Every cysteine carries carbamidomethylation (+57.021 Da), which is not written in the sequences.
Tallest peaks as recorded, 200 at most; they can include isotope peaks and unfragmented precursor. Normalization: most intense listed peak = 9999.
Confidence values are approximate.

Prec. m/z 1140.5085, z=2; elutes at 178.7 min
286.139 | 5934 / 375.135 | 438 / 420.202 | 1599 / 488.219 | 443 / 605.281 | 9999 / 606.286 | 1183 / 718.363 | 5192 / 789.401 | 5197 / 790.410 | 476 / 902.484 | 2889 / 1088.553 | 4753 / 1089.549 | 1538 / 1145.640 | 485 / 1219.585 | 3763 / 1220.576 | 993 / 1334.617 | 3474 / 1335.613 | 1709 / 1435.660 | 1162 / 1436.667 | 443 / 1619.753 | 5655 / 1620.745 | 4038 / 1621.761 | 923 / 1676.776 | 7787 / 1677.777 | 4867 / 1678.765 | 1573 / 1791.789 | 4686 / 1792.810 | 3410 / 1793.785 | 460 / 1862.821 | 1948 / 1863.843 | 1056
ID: GDIMADGPSTDMGELALGQNMR isolated at M+1
ID confidence: 0.90
PTMs: none
Residues whose order the peaks leave open: G1-I3, P8-S9, G13-E14, G18-Q19, N20-R22
Peak identities: 420.202 y(3), 605.281 y(5), 718.363 y(6), 789.401 y(7), 902.484 y(8), 1088.553 y(10), 1219.585 y(11), 1334.617 y(12), 1435.660 y(13), 1619.753 y(15), 1676.776 y(16), 1791.789 y(17), 1862.821 y(18), 286.139 b(3), 488.219 b(5), 375.135 internal MADG, 606.286 y(5) isotope, 790.410 y(7) isotope, 1089.549 y(10) isotope, 1335.613 y(12) isotope, 1436.667 y(13) isotope, 1620.745 y(15) isotope, 1621.761 y(15) 2nd isotope, 1677.777 y(16) isotope

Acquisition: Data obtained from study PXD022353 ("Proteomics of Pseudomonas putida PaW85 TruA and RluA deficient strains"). The sample comes from Pseudomonas putida KT2440. Recorded for this sample: strain: PaW85 (KT2440 isogenic); material: whole cells; genotype: truA deletion; medium: M9 glucose + casamino acids; time: mid-log phase. The proteins were cleaved with trypsin. The experiment used LTQ Orbitrap XL as its mass spectrometer.